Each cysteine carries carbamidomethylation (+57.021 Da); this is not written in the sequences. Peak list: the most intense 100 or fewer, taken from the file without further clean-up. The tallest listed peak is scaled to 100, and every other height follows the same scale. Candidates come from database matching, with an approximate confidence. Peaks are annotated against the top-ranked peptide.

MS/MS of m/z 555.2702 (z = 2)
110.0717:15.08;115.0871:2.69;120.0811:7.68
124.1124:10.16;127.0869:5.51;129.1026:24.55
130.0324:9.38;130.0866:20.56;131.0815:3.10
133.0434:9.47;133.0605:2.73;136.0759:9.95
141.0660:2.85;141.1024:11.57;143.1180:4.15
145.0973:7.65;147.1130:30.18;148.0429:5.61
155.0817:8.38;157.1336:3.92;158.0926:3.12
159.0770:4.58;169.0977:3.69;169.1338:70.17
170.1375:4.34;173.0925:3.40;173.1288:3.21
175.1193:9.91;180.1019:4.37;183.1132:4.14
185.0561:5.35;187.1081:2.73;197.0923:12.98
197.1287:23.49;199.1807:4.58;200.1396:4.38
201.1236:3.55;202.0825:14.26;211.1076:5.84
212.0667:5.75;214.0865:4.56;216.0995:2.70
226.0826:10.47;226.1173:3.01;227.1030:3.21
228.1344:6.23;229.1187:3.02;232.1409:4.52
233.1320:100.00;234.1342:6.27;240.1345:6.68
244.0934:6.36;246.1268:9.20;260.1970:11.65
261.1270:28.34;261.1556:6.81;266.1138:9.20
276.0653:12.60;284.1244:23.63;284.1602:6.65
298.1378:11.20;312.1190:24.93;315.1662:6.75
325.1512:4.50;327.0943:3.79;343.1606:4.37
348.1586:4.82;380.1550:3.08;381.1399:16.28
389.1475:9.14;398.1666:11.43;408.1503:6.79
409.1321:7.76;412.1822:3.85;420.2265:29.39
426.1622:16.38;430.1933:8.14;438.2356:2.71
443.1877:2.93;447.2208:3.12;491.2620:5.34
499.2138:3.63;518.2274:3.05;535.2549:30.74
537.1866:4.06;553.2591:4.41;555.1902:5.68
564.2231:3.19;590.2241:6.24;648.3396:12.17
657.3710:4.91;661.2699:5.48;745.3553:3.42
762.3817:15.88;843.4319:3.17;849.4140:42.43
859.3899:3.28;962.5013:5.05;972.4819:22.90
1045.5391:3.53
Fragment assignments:
y1 +K: 147.11
y2 +I: 260.20
y3 +C: 420.23
y4 +D: 535.25
y5 +I: 648.34
y6 +N: 762.38
y7 +S: 849.41
y8 +L: 962.50
b2 +M[+15.9949]L: 261.13
b3 +S: 348.16
y1-H2O: 129.10
y1-NH3: 130.09
y4-NH3: 518.23
y6-NH3: 745.36
b2-CH4SO: 197.13
b3-CH4SO: 284.16
a2: 233.13
internal-LSN: 315.17
internal-NID: 343.16
internal-IDC: 389.15
internal-SNID: 430.19
C(cam) immonium: 133.04
a2 13C: 234.13
Likeliest peptide: M[+15.9949]LSNIDCIK
Estimated confidence: very high, 99%
Mods: oxidation on M1 | Formula: C45H80N12O16S2 | Calculated monoisotopic mass: 1108.5257 Da | Precursor error: +0.2 ppm | Stretches of unproven order: none

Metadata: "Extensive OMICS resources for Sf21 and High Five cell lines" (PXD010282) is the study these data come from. Species in the dataset: Spodoptera frugiperda and Trichoplusia ni. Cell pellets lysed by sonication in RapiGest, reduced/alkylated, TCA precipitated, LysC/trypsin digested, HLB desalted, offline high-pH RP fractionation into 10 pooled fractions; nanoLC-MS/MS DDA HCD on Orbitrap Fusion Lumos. The sample: strain: Sf21; material: cells; extract: tryptic peptides, high pH reversed-phase prefractionated; method: MaxQuant Andromeda peak list, HCD FTMS. The peptides result from digestion with trypsin. The software merged each recognised isotope cluster into one peak at charge 1.